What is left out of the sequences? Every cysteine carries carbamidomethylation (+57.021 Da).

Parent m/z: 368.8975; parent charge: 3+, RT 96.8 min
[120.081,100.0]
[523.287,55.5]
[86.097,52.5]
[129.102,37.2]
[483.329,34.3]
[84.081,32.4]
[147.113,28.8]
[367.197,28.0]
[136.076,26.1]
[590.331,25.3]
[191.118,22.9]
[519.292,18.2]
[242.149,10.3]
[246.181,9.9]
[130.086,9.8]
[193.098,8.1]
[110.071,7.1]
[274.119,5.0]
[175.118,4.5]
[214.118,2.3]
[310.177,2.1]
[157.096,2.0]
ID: KLQLVGVGYK (prob. 99%)
Formula: C52H89N13O13
Calculated monoisotopic mass: 1103.6703 Da
Mass error: +0.4 ppm
Explained intensity: 62%
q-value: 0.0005
Neutral mass: 1103.671 Da
Stretches of unproven order: K1-L4, G6-V7
Ion assignments:
[120.081,100.0] = ?
[523.287,55.5] = y(5)
[86.097,52.5] = imm. L/I
[129.102,37.2] = y(1)-H2O
[483.329,34.3] = b(4)
[84.081,32.4] = imm. K-NH3
[147.113,28.8] = y(1)
[367.197,28.0] = y(3)
[136.076,26.1] = imm. Y
[590.331,25.3] = ?
[191.118,22.9] = ?
[519.292,18.2] = ?
[242.149,10.3] = LQ internal
[246.181,9.9] = ?
[130.086,9.8] = y(1)-NH3
[193.098,8.1] = ?
[110.071,7.1] = ?
[274.119,5.0] = ?
[175.118,4.5] = ?
[214.118,2.3] = GVG internal
[310.177,2.1] = y(2)
[157.096,2.0] = VG internal

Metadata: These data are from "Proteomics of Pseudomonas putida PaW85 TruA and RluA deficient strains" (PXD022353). Origin (species): Pseudomonas putida KT2440. Experimental condition: strain: PaW85 (KT2440 isogenic); material: whole cells; genotype: wild type; medium: M9 glucose + casamino acids; time: mid-log phase. Protein digestion was performed with trypsin. Data were collected on LTQ Orbitrap XL.